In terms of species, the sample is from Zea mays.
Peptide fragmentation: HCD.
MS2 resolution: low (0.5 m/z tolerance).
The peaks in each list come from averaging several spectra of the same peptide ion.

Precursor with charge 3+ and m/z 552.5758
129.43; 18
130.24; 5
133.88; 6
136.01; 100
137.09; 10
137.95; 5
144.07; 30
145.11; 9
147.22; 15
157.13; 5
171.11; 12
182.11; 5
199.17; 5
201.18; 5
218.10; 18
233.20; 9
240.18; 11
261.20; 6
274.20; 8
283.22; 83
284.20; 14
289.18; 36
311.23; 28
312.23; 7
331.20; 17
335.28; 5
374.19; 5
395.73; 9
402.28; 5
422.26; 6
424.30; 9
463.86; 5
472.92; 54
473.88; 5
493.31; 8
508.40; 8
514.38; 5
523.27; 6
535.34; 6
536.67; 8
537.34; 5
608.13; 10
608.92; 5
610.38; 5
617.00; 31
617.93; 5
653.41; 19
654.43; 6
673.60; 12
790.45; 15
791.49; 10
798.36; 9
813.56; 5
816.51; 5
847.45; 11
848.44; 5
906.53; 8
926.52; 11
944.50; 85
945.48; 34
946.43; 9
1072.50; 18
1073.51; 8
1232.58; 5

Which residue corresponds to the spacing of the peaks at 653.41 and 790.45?
Difference 137.04, in line with histidine (H) (residue mass 137.06).

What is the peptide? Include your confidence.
{"YFIC(cam)GAPGHC(cam)ASGMK": 0.99}

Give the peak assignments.
y1: 147.22
y3: 335.28
y4: 422.26
y5: 493.31
y6: 653.41
y7: 790.45
y7(2+): 395.73
y8: 847.45
y9: 944.50
y9(2+): 472.92
y10(2+): 508.40
y11: 1072.50
y12: 1232.58
y12(2+): 617.00
y13(2+): 673.60
b2: 311.23
y2-NH3: 261.20
y9-H2O: 926.52
y9-H2O(2+): 463.86
a2: 283.22
b3 or y8(2+): 424.30
y6+i: 654.43
y9+i: 945.48
y11+i: 1073.51

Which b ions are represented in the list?
b2.